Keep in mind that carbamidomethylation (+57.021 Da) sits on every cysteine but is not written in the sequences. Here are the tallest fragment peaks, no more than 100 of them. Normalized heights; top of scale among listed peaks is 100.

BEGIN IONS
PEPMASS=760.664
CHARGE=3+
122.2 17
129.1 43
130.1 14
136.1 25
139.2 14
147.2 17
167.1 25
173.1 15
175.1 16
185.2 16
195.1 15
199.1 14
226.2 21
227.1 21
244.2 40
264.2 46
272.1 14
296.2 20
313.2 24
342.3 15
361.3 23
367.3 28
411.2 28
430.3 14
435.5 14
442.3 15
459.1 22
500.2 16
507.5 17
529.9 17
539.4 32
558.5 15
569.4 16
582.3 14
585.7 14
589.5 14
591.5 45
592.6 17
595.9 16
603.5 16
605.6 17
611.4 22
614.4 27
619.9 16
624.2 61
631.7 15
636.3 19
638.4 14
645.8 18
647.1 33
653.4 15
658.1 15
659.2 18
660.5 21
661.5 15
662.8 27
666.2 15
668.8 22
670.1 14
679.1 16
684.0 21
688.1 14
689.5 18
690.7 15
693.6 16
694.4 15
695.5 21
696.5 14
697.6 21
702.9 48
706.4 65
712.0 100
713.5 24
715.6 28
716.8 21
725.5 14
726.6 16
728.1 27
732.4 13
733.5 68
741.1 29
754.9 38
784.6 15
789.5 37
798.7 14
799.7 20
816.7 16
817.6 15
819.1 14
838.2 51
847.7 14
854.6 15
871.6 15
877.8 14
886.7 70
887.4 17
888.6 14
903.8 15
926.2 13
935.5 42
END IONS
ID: DQS[+79.9663]PPPS[+79.9663]PPPSYHPPPPPTK
Match probability: 98%
Lower-ranked matches: none
Mods: phosphorylation on S3 and phosphorylation on S7 | Calculated mass: 2278.9701 Da | Protein: NHS-like protein 3 (NHSL3, Q9P206)
Assignments: 886.7 y17-H3PO4^2 or y16^2, 733.5 y7, 624.2 b11^2 or y17^3, 838.2 y16-H3PO4^2 or y15^2, 129.1 y1-H2O, 935.5 y17^2, 244.2 b2, 754.9 prec-H2O^3, 789.5 y15-H3PO4^2 or y14^2, 539.4 y5, 411.2 b3, 136.1 immonium Y, 313.2 b3-H3PO4, 226.2 b2-H2O, 636.3 y6, 147.2 y1, 658.1 y12^2, 442.3 y4, 871.6 b15^2, 725.5 b13-H3PO4^2

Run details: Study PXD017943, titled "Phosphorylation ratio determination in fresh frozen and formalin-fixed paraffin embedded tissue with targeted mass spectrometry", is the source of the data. Species: Homo sapiens. Sample conditions: material: formalin-fixed paraffin-embedded brain tissue; clinical group: glioblastoma multiforme. Source instrument: Orbitrap Fusion Lumos. Low-resolution MS/MS; allow 0.5 m/z on fragment masses.